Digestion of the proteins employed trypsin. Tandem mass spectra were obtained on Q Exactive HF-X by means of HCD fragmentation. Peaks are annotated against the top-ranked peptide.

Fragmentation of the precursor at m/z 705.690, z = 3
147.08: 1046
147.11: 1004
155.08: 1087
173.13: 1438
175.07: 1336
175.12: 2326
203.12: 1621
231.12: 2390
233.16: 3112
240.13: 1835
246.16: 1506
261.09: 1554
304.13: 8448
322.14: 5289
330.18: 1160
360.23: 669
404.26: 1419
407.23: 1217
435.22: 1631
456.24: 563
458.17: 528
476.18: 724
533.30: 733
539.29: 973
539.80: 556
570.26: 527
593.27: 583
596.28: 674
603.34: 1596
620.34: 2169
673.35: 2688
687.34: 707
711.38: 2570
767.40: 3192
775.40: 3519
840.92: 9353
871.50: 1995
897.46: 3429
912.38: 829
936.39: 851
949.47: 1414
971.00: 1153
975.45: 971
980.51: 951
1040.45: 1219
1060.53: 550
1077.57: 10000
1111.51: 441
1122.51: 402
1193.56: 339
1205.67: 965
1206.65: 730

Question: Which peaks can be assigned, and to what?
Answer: {"147.11": "y1+ +K", "404.26": "y3+ +TR", "620.34": "y5+ +SE", "767.40": "y6+ +F", "980.51": "y8+ +NV", "1077.57": "y9+ +P", "539.29": "y9++", "1205.67": "y10+ +K", "603.34": "y10++", "775.40": "y13++ +ESQ", "840.92": "y14++ +M", "897.46": "y15++ +I", "971.00": "y16++ +F", "175.07": "b2+ +SS", "322.14": "b3+ +F", "435.22": "b4+ +I", "304.13": "b3-H2O+", "147.08": "a2+", "407.23": "a4+", "261.09": "int. ME", "476.18": "int. MESQ"}

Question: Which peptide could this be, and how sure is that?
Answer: SSFIMESQKPNVFSETRK - confident, 99%